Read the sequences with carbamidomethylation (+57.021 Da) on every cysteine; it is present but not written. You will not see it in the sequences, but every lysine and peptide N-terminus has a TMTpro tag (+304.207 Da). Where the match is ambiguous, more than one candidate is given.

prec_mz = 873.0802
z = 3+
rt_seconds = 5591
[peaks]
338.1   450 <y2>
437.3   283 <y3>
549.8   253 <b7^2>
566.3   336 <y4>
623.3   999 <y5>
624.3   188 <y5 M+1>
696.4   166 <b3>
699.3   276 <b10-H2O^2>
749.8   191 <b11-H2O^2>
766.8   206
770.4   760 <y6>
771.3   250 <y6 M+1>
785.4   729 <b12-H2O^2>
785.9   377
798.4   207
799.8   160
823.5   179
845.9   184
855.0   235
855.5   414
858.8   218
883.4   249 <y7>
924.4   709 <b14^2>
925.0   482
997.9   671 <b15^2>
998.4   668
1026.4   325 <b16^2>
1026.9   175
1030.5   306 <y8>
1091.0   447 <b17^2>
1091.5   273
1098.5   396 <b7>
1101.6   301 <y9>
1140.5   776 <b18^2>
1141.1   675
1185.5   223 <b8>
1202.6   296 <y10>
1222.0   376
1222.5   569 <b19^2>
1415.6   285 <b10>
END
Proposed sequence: YDLSEDASTETAM[+15.9949]IFGEVYR
Confidence: almost certain, 99%
Elemental formula: C108[13C]7H174N24[15N]2O41S | Calculated mass: 2616.2226 Da | Backbone bonds with an ion: 13 of 19 | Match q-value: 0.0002 | From protein: Tellurium resistance protein TerD (KY5_2443c, A0A291Q6W0) | Position in protein: 142-161 | Precursor neutral mass: 2616.219 Da | Residues the ladder does not order: Y1-L3, S4-A7, T9-E10

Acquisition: The origin of the sample is Streptomyces formicae. Experimental condition: material: whole-cell biomass; medium: SFM agar; time: 5 days growth. Digest: trypsin. The instrument in this experiment was Orbitrap Eclipse; ions were fragmented by CID. The fragment scans are low resolution (about ±0.5 m/z).